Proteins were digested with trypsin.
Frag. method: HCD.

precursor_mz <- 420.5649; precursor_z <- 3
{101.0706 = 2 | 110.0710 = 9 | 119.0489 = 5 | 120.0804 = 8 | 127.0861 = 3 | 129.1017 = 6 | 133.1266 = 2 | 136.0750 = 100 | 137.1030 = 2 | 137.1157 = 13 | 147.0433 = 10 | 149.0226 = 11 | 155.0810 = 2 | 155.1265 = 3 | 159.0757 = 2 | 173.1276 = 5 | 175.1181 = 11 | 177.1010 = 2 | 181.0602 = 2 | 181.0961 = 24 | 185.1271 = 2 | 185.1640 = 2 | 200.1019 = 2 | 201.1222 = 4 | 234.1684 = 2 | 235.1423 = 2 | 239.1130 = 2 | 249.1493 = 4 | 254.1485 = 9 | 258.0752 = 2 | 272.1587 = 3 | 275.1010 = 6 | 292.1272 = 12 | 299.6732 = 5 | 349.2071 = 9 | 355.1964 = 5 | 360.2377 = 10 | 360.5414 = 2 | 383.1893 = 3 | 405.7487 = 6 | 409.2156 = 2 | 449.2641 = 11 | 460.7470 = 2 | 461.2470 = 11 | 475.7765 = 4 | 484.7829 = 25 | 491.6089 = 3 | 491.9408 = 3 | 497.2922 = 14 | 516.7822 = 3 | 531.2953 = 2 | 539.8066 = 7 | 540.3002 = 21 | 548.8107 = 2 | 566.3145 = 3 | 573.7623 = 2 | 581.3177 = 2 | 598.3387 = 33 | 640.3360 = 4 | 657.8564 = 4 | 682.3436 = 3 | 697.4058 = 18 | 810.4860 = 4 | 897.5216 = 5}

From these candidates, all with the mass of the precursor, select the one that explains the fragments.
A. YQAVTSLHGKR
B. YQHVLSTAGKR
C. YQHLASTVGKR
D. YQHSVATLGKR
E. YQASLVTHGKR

E.

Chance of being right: 0.99
Assignments: y(1) +R = 175.1181 | y(3) +GK = 360.2377 | y(4) +H = 497.2922 | y(4)²⁺ = 249.1493 | y(5) +T = 598.3387 | y(5)²⁺ = 299.6732 | y(6) +V = 697.4058 | y(6)²⁺ = 349.2071 | y(7) +L = 810.4860 | y(7)²⁺ = 405.7487 | y(8) +S = 897.5216 | y(8)²⁺ = 449.2641 | y(9)²⁺ +A = 484.7829 | y(10)²⁺ +Q = 548.8107 | b(2) +YQ = 292.1272 | y(5)-NH3 = 581.3177 | y(9)-H2O²⁺ = 475.7765 | y(10)-H2O²⁺ = 539.8066 | y(10)-NH3²⁺ = 540.3002 | b(2)-NH3 = 275.1010 | int(AS) = 159.0757 | int(SL-CO) = 173.1276 | int(QA) = 200.1019 | int(SL) = 201.1222 | int(TH) = 239.1130 | int(ASL-H2O) = 254.1485 | int(ASL) = 272.1587 | Imm-Q = 101.0706 | Imm-H = 110.0710 | Imm-Y = 136.0750